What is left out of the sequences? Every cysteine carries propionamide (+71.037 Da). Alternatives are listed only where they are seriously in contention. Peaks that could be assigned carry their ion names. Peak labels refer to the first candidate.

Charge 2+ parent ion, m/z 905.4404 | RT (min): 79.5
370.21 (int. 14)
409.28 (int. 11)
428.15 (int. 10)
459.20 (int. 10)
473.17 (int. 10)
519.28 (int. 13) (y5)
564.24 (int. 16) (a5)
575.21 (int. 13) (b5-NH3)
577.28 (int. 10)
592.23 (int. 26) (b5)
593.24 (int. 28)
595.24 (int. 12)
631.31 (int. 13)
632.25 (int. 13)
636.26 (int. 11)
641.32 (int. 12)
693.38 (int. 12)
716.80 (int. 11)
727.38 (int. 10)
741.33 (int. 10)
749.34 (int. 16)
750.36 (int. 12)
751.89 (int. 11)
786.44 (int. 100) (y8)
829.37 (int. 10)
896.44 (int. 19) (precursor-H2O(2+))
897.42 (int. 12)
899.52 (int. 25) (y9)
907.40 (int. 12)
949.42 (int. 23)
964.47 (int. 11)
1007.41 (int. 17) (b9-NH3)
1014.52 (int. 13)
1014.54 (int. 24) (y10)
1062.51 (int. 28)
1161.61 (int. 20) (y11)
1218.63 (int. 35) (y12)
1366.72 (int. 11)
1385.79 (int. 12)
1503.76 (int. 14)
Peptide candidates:
1. SQDNFGFDLPAVEAATK: probable, 90%
Modifications: none | Monoisotopic mass: 1808.8581 Da | Protein match: Spectrin beta chain, non-erythrocytic 1 (SPTBN1, Q01082) | Position in protein: 446-462 | Species: Homo sapiens | Measured neutral mass: 1808.866 Da | Termini: one end was not made by the enzyme | Order not shown by the fragments: S1-F5, P10-V12, E13-K17

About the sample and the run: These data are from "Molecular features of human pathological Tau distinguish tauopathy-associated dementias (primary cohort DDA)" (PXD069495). The sample is from Homo sapiens. Conditions of this sample: material: cerebral cortex; clinical group: chronic traumatic encephalopathy; extract: sarkosyl-insoluble fraction. The proteins were cleaved with trypsin. MS/MS acquired on timsTOF Pro.